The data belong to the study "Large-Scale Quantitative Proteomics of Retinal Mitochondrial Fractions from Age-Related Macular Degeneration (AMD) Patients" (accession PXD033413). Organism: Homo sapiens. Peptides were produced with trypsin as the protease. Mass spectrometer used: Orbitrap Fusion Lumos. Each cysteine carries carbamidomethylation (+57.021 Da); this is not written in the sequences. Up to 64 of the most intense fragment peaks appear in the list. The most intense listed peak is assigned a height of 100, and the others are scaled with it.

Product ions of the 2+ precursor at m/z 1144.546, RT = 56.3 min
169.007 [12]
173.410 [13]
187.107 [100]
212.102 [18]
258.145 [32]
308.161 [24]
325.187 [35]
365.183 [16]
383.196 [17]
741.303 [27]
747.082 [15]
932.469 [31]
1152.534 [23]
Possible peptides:
* NPLGDDEASATVSKTETSQVAPA, probability 60%
* something else, probability 40%
Peak labels:
m/z 187.107: y2 +PA
m/z 258.145: y3 +A
m/z 212.102: b2 +NP
m/z 325.187: b3 +L
m/z 741.303: b7
m/z 308.161: b3-NH3
m/z 365.183: b4-NH3